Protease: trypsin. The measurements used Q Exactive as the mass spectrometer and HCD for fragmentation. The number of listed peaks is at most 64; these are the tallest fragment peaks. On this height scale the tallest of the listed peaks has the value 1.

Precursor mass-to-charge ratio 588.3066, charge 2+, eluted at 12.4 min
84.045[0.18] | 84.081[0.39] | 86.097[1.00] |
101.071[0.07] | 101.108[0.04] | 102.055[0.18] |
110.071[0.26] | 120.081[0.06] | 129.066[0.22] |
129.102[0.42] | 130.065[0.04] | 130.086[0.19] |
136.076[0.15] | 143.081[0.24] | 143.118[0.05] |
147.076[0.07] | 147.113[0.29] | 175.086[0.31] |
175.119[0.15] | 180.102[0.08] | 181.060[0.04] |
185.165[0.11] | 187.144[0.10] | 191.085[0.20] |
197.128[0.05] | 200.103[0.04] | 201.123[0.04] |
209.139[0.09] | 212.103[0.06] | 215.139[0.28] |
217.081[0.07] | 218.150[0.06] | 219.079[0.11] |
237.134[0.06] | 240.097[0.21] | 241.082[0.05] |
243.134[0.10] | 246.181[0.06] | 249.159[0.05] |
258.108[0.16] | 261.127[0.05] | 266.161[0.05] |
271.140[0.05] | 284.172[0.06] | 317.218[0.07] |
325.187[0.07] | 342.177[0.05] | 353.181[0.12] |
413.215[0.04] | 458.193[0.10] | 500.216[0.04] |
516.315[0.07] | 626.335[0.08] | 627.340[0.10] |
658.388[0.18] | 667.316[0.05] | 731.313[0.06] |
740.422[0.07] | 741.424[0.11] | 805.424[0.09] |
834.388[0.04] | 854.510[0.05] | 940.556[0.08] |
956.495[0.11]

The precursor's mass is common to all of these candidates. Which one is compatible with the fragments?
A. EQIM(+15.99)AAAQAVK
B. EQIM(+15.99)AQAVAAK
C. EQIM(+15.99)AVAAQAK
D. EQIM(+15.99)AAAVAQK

A
In terms of matched b and y ions, the counts are 7 for A, 5 for B, 5 for C and 5 for D.

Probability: 99%
Ions assigned: {"84.05": "immonium E-H2O", "84.08": "immonium K-NH3", "86.10": "immonium L/I", "101.07": "immonium Q", "101.11": "immonium K", "102.06": "a1", "129.10": "y1-H2O", "130.09": "y1-NH3", "147.11": "y1", "240.10": "b2-H2O", "241.08": "b2-NH3", "246.18": "y2", "258.11": "b2", "271.14": "internal AAQ", "317.22": "y3", "342.18": "internal AAAQ", "353.18": "b3-H2O", "500.22": "b4-H2O", "516.32": "y5", "658.39": "y7", "741.42": "y8-CH4SO", "805.42": "y8", "854.51": "y9-CH4SO"}